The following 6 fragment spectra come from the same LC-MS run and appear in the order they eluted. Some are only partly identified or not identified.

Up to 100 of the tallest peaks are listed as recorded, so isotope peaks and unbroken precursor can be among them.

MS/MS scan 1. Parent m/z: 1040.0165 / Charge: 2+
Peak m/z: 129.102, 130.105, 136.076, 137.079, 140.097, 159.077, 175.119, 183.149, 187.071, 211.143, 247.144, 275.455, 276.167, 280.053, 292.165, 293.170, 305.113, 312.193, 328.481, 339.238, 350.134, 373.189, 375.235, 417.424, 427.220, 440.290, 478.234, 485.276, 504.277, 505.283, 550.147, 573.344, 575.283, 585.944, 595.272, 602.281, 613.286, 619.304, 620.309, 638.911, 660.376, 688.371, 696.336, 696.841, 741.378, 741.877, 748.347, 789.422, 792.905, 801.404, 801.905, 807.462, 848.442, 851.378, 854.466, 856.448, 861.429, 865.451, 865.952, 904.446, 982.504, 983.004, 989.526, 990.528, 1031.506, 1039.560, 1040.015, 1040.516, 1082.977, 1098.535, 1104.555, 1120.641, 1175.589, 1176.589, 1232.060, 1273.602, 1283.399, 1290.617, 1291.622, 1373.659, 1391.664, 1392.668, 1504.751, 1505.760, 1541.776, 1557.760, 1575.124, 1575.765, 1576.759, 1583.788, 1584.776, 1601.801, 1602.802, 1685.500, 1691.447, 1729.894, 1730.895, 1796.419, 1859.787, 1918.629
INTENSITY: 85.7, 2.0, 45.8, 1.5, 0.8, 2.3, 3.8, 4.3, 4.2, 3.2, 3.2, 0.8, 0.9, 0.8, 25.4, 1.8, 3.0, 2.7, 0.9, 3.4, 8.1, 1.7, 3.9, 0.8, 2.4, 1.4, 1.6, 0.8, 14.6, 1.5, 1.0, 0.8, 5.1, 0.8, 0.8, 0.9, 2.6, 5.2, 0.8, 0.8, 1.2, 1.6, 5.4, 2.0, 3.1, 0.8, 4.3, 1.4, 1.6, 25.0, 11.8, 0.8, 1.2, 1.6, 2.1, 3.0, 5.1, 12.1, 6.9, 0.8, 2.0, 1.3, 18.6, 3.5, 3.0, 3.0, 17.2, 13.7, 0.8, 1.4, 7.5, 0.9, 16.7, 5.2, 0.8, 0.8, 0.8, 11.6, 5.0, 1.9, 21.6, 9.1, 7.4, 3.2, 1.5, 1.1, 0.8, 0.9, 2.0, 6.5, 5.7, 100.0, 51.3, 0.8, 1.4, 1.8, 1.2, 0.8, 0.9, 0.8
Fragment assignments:
175.119	y1 +R
276.167	y2 +T
375.235	y3 +V
504.277	y4 +E
619.304	y5 +D
748.347	y6 +E
861.429	y7 +I
989.526	y8 +K
1104.555	y9 +D
1175.589	y10 +A
1290.617	y11 +D
1391.664	y12 +T
696.336	y12^2+
1504.751	y13 +I
1601.801	y14 +P
801.404	y14^2+
1729.894	y15 +K
865.451	y15^2+
982.504	y17^2+ +AY
187.071	b2 +DA
350.134	b3 +Y
478.234	b4 +K
575.283	b5 +P
688.371	b6 +I
904.446	b8 +TD
1575.765	b14
602.281	y5-NH3
1273.602	y11-NH3
1373.659	y12-H2O
1583.788	y14-H2O
856.448	y15-H2O^2+
159.077	a2
1031.506	p-NH3^2+
1040.015	p^2+
183.149	internal PI-CO
211.143	internal PI
292.165	internal YK
312.193	internal PIT
339.238	internal KPI
427.220	internal PITD
440.290	internal KPIT
613.286	internal PITDAD
136.076	imm Y
137.079	imm Y isotope
293.170	internal YK isotope
505.283	y4 isotope
620.309	y5 isotope
696.841	y12^2+ isotope
801.905	y14^2+ isotope
865.952	y15^2+ isotope
983.004	y17^2+ isotope
990.528	y8 isotope
1040.516	p^2+ isotope
1176.589	y10 isotope
1291.622	y11 isotope
1392.668	y12 isotope
1505.760	y13 isotope
1602.802	y14 isotope
1730.895	y15 isotope
Ranked matches:
1. DAYKPITDADKIEDEVTR - confident, 99%
Cleavages seen: 17 of 17
Precursor neutral mass: 2078.018 Da

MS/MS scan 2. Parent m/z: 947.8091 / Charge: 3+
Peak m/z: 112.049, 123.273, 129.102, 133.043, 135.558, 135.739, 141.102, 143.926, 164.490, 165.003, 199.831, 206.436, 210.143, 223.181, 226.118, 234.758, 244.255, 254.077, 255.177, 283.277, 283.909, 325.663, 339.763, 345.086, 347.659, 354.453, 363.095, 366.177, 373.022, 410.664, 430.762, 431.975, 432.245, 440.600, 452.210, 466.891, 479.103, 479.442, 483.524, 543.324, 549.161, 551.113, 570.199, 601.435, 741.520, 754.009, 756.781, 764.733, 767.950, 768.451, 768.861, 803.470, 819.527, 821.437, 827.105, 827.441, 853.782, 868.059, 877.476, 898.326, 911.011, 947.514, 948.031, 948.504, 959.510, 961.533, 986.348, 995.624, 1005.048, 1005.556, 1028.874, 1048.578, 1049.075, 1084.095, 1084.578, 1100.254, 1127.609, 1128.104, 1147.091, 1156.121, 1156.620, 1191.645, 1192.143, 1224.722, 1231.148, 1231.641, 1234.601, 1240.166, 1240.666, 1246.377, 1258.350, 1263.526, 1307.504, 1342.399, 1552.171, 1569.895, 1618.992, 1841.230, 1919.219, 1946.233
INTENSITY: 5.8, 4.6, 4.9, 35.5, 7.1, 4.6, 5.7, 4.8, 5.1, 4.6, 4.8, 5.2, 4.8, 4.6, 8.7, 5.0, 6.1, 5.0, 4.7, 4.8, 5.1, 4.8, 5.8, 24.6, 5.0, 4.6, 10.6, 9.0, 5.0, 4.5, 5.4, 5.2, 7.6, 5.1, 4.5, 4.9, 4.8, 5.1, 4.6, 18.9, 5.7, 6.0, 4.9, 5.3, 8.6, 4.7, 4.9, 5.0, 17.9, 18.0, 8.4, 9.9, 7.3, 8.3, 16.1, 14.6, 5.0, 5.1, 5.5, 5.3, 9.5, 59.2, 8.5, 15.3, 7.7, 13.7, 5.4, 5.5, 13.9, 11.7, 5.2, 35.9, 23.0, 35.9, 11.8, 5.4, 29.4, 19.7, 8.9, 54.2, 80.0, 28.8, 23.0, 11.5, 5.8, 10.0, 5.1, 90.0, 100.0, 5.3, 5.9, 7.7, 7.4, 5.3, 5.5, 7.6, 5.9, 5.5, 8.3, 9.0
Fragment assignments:
543.324	y5
1224.722	y12
767.950	y15^2+ +PGR
803.470	y16^2+ +A
911.011	y18^2+ +TN
961.533	y19^2+ +T
1005.048	y20^2+ +S
1048.578	y21^2+ +S
1084.095	y22^2+ +A
1127.609	y23^2+ +S
1156.121	y24^2+ +G
1191.645	y25^2+ +A
1240.166	y26^2+ +P
827.105	y26^3+
363.095	b3 +N[+0.9840]SC[+57.0215]
1307.504	b14
1147.091	y24-H2O^2+
1231.148	y26-H2O^2+
1231.641	y26-NH3^2+
345.086	b3-H2O
570.199	b6-H2O
226.118	internal PAG
133.043	imm C(cam)
768.451	y15^2+ isotope
827.441	y26^3+ isotope
1005.556	y20^2+ isotope
1049.075	y21^2+ isotope
1128.104	y23^2+ isotope
1156.620	y24^2+ isotope
1192.143	y25^2+ isotope
1240.666	y26^2+ isotope
Ranked matches:
1. N[+0.9840]SC[+57.0215]PAGSASSTTNAPGRPSALTLVPITGR - probable, 90%
Cleavages seen: 13 of 28
Precursor neutral mass: 2840.405 Da

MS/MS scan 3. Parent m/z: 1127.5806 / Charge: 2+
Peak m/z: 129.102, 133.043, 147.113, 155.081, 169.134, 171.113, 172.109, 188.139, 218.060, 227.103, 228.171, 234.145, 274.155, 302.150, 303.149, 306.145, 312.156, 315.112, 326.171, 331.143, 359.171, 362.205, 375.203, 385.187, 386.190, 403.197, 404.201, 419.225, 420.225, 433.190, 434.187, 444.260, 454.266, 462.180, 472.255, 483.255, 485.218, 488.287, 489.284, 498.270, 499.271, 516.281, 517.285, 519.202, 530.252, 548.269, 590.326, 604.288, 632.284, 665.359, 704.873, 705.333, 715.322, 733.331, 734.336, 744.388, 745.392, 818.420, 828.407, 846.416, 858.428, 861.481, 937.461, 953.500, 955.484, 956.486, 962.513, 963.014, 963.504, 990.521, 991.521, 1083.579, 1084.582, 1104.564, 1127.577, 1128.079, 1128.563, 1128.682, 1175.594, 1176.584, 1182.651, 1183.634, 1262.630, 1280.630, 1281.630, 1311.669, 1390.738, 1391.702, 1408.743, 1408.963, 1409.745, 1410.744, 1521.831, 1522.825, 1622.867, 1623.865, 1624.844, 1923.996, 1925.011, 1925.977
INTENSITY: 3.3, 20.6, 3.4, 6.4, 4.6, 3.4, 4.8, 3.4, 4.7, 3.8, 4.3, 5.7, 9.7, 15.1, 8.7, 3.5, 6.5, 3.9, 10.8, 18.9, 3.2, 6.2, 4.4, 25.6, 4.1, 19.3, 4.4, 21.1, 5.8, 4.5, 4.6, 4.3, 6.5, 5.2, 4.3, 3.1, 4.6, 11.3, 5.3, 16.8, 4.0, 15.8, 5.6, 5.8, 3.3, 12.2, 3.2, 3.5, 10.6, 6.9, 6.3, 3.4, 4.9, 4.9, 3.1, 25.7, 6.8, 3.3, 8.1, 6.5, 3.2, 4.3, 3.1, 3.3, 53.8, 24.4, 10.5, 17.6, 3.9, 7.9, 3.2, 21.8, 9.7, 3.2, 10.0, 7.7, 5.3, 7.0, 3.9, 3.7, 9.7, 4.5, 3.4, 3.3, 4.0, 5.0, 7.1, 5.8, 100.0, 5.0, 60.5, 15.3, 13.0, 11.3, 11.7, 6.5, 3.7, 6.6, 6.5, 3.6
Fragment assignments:
147.113	y1 +K
234.145	y2 +S
362.205	y4 +GA
419.225	y5 +G
548.269	y6 +E
744.388	y8 +PV
858.428	y9 +N
955.484	y10 +P
1083.579	y11 +K
1182.651	y12 +V
1408.743	y14 +PE
704.873	y14^2+
1521.831	y15 +L
1622.867	y16 +T
1923.996	y19 +PGF
962.513	y19^2+
171.113	b2 +LG
331.143	b3 +C[+57.0215]
485.218	b5 +PG
632.284	b6 +F
733.331	b7 +T
846.416	b8 +L
129.102	y1-H2O
530.252	y6-H2O
937.461	y10-H2O
1390.738	y14-H2O
1391.702	y14-NH3
953.500	y19-H2O^2+
715.322	b7-H2O
828.407	b8-H2O
303.149	a3
604.288	a6
818.420	a8
1127.577	p^2+
155.081	internal PG
218.060	internal GC[+57.0215]
227.103	internal PE
228.171	internal VK
302.150	internal PGF
306.145	internal GFT
315.112	internal GC[+57.0215]P
326.171	internal PEV
403.197	internal PGFT
454.266	internal PEVK
462.180	internal C[+57.0215]PGF
516.281	internal PGFTL
665.359	internal PEVKPN
133.043	imm C(cam)
404.201	internal PGFT isotope
420.225	y5 isotope
517.285	internal PGFTL isotope
734.336	b7 isotope
745.392	y8 isotope
956.486	y10 isotope
963.014	y19^2+ isotope
1084.582	y11 isotope
1128.079	p^2+ isotope
1409.745	y14 isotope
1410.744	y14 2nd isotope
1522.825	y15 isotope
1623.865	y16 isotope
1925.011	y19 isotope
Ranked matches:
1. LGC[+57.0215]PGFTLPEVKPNPVEGGASK - confident, 99%
Cleavages seen: 16 of 21
Precursor neutral mass: 2253.147 Da

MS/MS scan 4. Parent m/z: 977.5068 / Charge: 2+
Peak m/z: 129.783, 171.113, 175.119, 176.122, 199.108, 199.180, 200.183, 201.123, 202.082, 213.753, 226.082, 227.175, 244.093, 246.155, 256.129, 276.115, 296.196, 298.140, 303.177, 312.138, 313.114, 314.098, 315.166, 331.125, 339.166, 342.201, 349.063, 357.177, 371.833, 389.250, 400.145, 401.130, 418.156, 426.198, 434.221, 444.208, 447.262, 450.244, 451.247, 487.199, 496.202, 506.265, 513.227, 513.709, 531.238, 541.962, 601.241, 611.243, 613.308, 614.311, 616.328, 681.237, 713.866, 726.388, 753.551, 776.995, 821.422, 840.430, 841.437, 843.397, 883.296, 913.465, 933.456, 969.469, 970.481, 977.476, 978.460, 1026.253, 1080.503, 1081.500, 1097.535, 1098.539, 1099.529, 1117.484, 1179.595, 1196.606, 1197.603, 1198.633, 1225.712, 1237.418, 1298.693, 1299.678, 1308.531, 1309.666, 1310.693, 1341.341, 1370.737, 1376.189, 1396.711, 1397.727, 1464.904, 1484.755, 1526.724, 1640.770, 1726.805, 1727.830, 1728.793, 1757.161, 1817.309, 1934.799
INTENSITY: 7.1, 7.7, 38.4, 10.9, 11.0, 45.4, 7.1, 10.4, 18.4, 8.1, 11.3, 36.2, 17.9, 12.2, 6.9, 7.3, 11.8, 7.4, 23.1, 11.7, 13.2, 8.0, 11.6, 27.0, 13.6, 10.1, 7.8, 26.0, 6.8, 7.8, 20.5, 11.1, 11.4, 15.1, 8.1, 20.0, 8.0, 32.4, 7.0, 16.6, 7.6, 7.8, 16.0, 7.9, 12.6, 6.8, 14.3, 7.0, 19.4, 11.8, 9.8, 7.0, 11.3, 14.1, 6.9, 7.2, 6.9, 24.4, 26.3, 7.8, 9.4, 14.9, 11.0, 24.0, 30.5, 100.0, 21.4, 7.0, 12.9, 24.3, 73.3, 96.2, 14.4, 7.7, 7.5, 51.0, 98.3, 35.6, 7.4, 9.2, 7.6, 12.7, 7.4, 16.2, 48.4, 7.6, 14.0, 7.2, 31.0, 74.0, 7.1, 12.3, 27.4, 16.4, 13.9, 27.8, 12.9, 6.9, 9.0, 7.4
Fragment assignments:
175.119	y1 +R
303.177	y2 +Q
450.244	y3 +F
613.308	y4 +Y
726.388	y5 +L
840.430	y6 +N
969.469	y7 +E
1097.535	y8 +Q
1196.606	y9 +V
1309.666	y10 +L
1396.711	y11 +S
1640.770	y13 +N[+0.9840]E
1727.830	y14 +S
227.175	b2 +IL
1080.503	y8-NH3
1179.595	y9-NH3
296.196	b3-H2O
199.180	a2
339.166	internal VQE-H2O
357.177	internal VQE
176.122	y1 isotope
200.183	a2 isotope
451.247	y3 isotope
614.311	y4 isotope
841.437	y6 isotope
1098.539	y8 isotope
Ranked matches:
1. ILSN[+0.9840]ESLVQENLYFQR - possible, 45%
2. ILSNESLVQENLYFQR via the M+1 peak - possible, 40%
Precursor neutral mass: 1952.999 Da

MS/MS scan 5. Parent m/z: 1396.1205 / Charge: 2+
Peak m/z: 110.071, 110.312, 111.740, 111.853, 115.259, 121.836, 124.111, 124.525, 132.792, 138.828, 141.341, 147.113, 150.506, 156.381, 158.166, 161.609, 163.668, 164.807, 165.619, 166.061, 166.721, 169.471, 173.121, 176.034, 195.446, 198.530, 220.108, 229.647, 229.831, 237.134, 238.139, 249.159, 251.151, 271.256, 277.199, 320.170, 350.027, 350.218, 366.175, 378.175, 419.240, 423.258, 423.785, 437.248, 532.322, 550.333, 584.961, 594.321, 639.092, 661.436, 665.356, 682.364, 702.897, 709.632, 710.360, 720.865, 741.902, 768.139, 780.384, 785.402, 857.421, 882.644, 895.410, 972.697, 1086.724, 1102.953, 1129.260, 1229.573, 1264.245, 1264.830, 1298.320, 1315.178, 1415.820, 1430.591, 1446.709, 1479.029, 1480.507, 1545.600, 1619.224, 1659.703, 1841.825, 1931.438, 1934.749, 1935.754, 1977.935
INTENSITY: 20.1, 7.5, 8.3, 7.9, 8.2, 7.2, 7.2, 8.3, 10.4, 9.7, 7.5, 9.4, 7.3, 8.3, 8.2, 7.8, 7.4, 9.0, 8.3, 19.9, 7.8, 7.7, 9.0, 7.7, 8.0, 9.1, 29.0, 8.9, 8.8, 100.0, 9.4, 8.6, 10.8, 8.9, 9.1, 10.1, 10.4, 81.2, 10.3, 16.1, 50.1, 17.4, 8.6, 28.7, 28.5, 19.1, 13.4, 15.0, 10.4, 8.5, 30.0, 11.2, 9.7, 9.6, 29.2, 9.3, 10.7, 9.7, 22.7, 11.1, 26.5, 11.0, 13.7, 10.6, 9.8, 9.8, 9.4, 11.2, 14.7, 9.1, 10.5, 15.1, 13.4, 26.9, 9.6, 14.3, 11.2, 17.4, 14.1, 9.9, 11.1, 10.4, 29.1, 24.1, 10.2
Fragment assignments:
147.113	y1 +K
423.258	y3 +YI
594.321	y5 +GN
665.356	y6 +A
780.384	y7 +D
895.410	y8 +D
1430.591	y13
237.134	b2 +VH
350.218	b3 +L
437.248	b4 +S
550.333	b5 +I
710.360	b6 +C[+57.0215]
857.421	b7 +F
419.240	b4-H2O
532.322	b5-H2O
682.364	a6
251.151	internal HL
110.071	imm H
238.139	b2 isotope
Ranked matches:
1. VHLSIC[+57.0215]FPEYDGNNSYDDAGNYIK - confident, 99%
Cleavages seen: 13 of 23
Precursor neutral mass: 2790.226 Da

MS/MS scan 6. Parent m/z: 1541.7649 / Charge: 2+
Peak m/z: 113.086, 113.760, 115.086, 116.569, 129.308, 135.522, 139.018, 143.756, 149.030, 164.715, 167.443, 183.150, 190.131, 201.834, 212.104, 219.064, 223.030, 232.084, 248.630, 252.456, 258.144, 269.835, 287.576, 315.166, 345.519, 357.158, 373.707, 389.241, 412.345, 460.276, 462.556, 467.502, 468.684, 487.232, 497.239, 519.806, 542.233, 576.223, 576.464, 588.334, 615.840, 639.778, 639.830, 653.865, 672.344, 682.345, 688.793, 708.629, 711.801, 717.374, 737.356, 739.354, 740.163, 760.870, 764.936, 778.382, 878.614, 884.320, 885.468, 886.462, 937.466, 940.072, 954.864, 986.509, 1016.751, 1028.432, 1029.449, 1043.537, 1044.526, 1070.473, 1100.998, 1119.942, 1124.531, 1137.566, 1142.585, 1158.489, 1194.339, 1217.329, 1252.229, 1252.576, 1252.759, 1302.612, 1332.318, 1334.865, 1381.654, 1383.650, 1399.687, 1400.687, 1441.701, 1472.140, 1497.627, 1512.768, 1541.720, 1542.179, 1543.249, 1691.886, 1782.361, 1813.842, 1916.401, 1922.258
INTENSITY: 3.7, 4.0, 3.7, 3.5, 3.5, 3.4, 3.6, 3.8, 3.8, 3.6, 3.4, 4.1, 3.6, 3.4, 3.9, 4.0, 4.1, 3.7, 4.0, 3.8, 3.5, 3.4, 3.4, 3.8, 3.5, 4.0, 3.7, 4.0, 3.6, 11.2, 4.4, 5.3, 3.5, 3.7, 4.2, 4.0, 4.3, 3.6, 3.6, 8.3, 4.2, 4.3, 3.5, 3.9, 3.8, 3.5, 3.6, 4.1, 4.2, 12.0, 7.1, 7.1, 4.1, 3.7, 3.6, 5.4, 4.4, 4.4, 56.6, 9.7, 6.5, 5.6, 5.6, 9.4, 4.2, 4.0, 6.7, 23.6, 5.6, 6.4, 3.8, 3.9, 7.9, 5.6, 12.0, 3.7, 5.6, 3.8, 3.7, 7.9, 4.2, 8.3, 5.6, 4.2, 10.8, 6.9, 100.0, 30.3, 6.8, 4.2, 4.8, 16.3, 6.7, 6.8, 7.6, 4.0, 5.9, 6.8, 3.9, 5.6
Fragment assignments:
389.241	y3 +LEK
460.276	y4 +A
588.334	y5 +Q
717.374	y6 +E
885.468	y8 +PA
986.509	y9 +T
1043.537	y10 +G
1142.585	y11 +V
1302.612	y12 +C[+57.0215]
1399.687	y13 +P
1512.768	y14 +L
1441.701	y29^2+
258.144	b3 +SLG
1381.654	y13-H2O
937.466	b11-H2O
1124.531	b12-NH3
1252.576	b13-H2O
357.158	internal PC[+57.0215]V
1400.687	y13 isotope
Ranked matches:
1. SLGPLGGGSQTWEGSGVLPC[+57.0215]VGTPAEQALEK - probable, 90%
Cleavages seen: 13 of 30
Precursor neutral mass: 3081.515 Da

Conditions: The biological source of the sample is Homo sapiens. The sample: clinical group: histologically normal; time: adult; material: retina; extract: basic reversed-phase peptide fractionation; method: basic reversed-phase fractionation, LTQ Orbitrap Elite; fraction: 18. The protease used was trypsin. The peptide ions were fragmented by HCD.